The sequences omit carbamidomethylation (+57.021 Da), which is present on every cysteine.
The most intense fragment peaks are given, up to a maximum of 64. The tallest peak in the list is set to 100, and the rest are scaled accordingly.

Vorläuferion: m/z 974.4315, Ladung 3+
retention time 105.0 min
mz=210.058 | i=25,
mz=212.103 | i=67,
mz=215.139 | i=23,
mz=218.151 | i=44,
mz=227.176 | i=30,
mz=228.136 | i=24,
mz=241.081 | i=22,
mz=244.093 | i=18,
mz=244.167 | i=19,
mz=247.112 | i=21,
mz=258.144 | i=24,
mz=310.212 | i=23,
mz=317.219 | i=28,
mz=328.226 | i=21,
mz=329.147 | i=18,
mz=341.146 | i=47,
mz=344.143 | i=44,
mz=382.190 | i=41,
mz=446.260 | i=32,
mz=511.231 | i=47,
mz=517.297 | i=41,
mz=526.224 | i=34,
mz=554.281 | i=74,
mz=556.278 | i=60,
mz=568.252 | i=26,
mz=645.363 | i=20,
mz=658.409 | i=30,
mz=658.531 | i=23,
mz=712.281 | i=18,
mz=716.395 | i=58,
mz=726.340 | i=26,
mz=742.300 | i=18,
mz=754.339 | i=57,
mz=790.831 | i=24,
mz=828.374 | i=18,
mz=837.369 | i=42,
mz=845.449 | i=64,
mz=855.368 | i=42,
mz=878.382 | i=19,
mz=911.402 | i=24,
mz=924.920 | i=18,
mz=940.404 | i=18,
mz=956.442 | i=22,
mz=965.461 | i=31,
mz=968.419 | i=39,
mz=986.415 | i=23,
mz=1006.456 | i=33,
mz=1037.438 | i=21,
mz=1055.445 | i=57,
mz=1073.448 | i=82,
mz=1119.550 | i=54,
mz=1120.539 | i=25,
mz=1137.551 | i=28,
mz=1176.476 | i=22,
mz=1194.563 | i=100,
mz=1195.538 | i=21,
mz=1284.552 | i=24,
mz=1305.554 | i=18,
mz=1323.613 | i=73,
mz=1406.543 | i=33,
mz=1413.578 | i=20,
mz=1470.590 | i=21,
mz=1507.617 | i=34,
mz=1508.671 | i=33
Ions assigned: [(218.151, "y(2) +AK"), (317.219, "y(3) +V"), (446.260, "y(4) +E"), (517.297, "y(5) +A"), (645.363, "y(6) +Q"), (716.395, "y(7) +A"), (845.449, "y(8) +E"), (1137.551, "y(10) +YE"), (1194.563, "y(11) +G"), (1323.613, "y(12) +E"), (726.340, "y(13)(2+) +Q"), (1508.671, "y(14) +G"), (924.920, "y(17)(2+) +PNE"), (968.419, "y(18)(2+) +S"), (382.190, "b(3) +MLH"), (511.231, "b(4) +E"), (568.252, "b(5) +G"), (754.339, "b(6) +W"), (855.368, "b(7) +T"), (986.415, "b(8) +M"), (1073.448, "b(9) +S"), (1284.552, "b(11) +PN"), (1413.578, "b(12) +E"), (1470.590, "b(13) +G"), (1119.550, "y(10)-H2O"), (247.112, "b(4)-H2O(2+)"), (837.369, "b(7)-H2O"), (1055.445, "b(9)-H2O"), (790.831, "b(14)-H2O(2+)"), (212.103, "int PN"), (244.093, "int NE"), (329.147, "int EAQ"), (341.146, "int PNE"), (526.224, "int PNEGQ")]
Suggested sequence: MLHEGWTMSPNEGQEGYEEAQAEVAK
P(correct): 99%
Mods: none
Precursor mass error: +2.8 ppm
Bond coverage: 20 of 25
Species: Caenorhabditis elegans
Precursor neutral mass: 2920.273 Da
Residues the ladder does not order: M1-H3, P10-N11, Y17-E18, A25-K26

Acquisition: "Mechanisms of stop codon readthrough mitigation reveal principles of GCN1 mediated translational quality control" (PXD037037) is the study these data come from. The study's record names Caenorhabditis elegans and Homo sapiens. Protein cleavage by trypsin. Fragment spectra were generated by HCD and measured on Q Exactive HF.